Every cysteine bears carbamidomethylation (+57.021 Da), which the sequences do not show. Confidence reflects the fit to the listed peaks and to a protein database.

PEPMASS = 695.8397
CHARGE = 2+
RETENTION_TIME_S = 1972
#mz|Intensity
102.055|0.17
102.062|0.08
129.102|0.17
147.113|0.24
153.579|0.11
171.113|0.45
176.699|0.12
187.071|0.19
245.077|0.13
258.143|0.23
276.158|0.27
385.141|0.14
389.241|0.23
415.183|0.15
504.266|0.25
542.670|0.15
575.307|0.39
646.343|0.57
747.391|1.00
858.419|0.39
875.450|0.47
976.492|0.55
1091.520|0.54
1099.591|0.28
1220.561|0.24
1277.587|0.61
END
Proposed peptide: LGEDTQTAADIEK
Estimated confidence: 0.99
Calculated mass: 1389.6624 Da; Mass error: +1.8 ppm; Bond coverage: 12 of 12; Species: Toxoplasma gondii; Neutral mass: 1389.665 Da
Peak annotations: {"imm E": 102.055, "y1-H2O": 129.102, "y1": 147.113, "b2": 171.113, "int(GE)": 187.071, "int(ED)": 245.077, "y2-H2O": 258.143, "y2": 276.158, "y3": 389.241, "b4": 415.183, "y4": 504.266, "y5": 575.307, "y6": 646.343, "y7": 747.391, "y8-NH3": 858.419, "y8": 875.450, "y9": 976.492, "y10": 1091.520, "y11": 1220.561, "y12": 1277.587}

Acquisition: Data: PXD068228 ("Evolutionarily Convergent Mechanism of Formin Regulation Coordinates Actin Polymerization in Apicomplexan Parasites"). The sample was prepared from Toxoplasma gondii ME49. Conditions of this sample: strain: ME49; extract: in-gel tryptic digest. Digestion enzyme: trypsin. Spectra were acquired on Orbitrap Eclipse.